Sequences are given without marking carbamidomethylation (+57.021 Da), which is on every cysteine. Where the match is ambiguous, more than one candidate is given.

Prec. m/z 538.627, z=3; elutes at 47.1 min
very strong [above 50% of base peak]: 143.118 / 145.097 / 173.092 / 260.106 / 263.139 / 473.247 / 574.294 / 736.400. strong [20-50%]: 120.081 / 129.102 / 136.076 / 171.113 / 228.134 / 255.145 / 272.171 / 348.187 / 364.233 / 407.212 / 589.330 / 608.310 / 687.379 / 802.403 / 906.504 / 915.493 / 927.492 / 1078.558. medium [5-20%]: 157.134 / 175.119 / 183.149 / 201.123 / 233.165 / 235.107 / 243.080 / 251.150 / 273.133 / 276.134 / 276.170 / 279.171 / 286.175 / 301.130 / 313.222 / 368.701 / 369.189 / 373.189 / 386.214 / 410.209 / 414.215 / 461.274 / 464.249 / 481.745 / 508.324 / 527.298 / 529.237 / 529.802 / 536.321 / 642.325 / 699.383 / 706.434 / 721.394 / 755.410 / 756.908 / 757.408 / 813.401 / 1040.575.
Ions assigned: 175.12 y1, 272.17 y2, 386.21 y3, 473.25 y4, 574.29 y5, 687.38 y6, 802.40 y7, 915.49 y8, 1078.56 y9, 608.31 y10++, 721.39 y12++, 756.91 y13++, 173.09 b2, 286.18 b3, 536.32 b5, 699.38 b6, 927.49 b8, 464.25 b8++, 1040.58 b9, 255.15 y2-NH3, 369.19 y3-NH3, 145.10 a2, 508.32 a5, 251.15 internal-LH, 273.13 internal-HY-CO, 301.13 internal-HY, 364.23 internal-LLH, 414.22 internal-LHY, 527.30 internal-LLHY, 529.24 internal-HYLD, 136.08 imm(Y), 757.41 y13++ isotope
ID: TALLHYLDITSNPR
Confidence: 99%
Runners-up: n/a
Mods: none
Elemental formula: C72H116N20O22
Theoretical neutral mass: 1612.8573 Da
Explained intensity: 52%
Bond coverage: 13 of 13
Protein's organism: Psylliodes chrysocephalus
Order taken from the database: none

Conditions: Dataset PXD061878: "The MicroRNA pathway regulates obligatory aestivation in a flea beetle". The sample was taken from Psylliodes chrysocephalus. The proteins were cleaved with trypsin. Instrument: Q Exactive, HCD.